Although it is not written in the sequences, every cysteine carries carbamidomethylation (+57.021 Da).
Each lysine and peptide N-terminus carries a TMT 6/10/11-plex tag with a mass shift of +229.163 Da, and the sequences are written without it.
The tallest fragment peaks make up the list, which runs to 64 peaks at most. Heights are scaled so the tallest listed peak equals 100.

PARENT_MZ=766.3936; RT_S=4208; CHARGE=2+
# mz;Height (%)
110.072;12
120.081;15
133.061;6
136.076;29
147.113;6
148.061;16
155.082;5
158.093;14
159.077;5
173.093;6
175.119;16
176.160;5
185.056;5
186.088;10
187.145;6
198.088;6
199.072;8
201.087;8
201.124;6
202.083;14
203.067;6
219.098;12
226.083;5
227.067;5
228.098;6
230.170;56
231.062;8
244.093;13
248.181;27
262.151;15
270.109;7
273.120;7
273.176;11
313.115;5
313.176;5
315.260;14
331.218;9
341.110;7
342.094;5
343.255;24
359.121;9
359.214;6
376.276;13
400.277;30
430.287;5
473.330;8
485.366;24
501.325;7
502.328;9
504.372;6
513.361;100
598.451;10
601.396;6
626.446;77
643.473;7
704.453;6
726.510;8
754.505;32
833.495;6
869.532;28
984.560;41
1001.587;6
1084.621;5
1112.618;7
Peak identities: y1 (148.06) | int NA-CO (158.09) | int NA (186.09) | y2-H2O (201.09) | int SN (202.08) | int DD-CO (203.07) | y2 (219.10) | intact tag (230.17) | int DD (231.06) | int QD (244.09) | int SNA (273.12) | a1 (315.26) | b1 (343.26) | int QDD (359.12) | b2 (400.28) | a3 (485.37) | b3 (513.36) | a4 (598.45) | b4 (626.45) | a5 (726.51) | b5 (754.51) | b6 (869.53) | b7 (984.56) | a8 (1084.62) | b8 (1112.62)
Likeliest peptide: LGLLQDDQSNAE (very strong, 99%)
PTMs: only the fixed ones
Chemical formula: C61[13C]4H107N16[15N]O25
Calculated monoisotopic mass: 1530.7729 Da
Error: -0.1 ppm
Backbone bonds with an ion: 10 of 11
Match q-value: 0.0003
Neutral mass: 1530.773 Da

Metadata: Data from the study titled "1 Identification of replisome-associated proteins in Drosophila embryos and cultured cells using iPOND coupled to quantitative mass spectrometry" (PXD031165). Derived from Drosophila melanogaster. The sample: extract: iPOND streptavidin pull-down of EdU-labelled nascent chromatin; multiplexed conditions: EdU pulse and thymidine chase replicates. The protease used was trypsin. The spectra were recorded with HCD fragmentation.